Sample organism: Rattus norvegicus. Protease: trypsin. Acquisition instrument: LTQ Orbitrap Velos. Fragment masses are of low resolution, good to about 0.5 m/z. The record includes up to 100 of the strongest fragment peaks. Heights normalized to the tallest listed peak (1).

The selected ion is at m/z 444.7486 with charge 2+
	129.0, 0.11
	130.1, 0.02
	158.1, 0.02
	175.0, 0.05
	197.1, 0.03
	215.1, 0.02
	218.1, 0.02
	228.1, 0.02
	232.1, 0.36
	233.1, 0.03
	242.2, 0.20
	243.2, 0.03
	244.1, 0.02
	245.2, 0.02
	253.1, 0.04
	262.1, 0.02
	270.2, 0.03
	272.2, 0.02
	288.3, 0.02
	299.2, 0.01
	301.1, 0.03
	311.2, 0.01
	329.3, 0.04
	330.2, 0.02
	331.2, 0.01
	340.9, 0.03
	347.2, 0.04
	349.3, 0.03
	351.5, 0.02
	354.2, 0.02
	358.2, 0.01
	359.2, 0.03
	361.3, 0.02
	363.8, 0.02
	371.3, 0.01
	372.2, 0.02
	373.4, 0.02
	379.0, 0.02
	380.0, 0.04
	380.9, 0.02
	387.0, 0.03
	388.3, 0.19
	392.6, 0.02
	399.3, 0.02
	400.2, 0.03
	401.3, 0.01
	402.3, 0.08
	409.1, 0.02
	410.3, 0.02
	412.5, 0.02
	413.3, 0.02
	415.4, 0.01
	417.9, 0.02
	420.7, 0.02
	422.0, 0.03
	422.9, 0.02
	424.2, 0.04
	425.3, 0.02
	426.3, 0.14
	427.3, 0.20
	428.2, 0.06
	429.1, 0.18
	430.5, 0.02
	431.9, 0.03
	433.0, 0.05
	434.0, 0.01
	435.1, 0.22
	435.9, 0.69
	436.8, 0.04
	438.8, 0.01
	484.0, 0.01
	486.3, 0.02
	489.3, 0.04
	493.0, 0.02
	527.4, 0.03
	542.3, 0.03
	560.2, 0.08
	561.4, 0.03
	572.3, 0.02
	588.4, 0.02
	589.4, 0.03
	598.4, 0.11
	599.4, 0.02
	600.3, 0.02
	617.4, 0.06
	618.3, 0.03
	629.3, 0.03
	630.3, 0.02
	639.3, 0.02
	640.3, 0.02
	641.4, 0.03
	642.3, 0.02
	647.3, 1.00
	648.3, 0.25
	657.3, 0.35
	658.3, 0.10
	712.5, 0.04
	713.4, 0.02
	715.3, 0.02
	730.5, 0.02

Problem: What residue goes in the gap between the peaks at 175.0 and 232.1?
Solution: The step is 57.1; glycine (G) has residue mass 57.0 and matches it.

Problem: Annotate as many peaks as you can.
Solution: 175.0: y1 +R; 232.1: y2 +G; 347.2: y3 +D; 560.2: y5 +NV; 647.3: y6 +S; 388.3: y7++ +K; 242.2: b2 +IK; 657.3: b6; 429.1: y4-NH3; 426.3: b4-NH3; 639.3: b6-H2O; 301.1: a3; 435.9: p-H2O++; 561.4: y5 M+1; 648.3: y6 M+1; 658.3: b6 M+1

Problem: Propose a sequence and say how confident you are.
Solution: IKSNVDGR
Confidence: 0.99

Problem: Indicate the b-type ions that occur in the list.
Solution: b2 and b6.

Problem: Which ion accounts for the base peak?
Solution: Ion y6 is the peak at m/z 647.3: the last 6 residues (SNVDGR), charge 1+.

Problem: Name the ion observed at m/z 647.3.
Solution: That peak, m/z 647.3, is y6: the last 6 residues (SNVDGR), charge 1+.